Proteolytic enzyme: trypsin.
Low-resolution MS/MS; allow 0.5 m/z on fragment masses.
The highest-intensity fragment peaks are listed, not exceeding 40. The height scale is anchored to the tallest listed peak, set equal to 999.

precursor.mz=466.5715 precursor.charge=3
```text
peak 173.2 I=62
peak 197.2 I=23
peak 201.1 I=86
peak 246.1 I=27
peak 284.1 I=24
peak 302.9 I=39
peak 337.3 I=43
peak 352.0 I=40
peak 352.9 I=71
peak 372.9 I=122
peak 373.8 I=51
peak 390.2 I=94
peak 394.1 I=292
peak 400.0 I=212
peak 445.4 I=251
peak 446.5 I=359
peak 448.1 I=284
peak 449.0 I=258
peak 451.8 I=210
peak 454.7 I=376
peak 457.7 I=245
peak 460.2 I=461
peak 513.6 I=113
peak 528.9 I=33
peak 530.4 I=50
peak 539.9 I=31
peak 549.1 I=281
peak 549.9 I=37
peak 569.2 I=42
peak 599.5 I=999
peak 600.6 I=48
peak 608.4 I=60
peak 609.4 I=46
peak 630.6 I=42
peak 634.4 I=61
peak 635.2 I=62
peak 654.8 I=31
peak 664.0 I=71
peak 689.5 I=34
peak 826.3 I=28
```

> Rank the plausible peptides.
AETAAKHGEEQVK (99%)

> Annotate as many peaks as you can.
201.1 (b2); 246.1 (y2); 372.9 (b4); 400.0 (y11^3); 448.1 (b9^2); 460.2 (p-H2O^3); 513.6 (y9^2); 549.1 (y10^2); 599.5 (y11^2); 826.3 (y7)

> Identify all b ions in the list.
b2, b4 and b9.

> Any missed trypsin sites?
The sequence shows 1: after K6.

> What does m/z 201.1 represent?
m/z 201.1: b2, the first 2 residues (AE), charge 1+.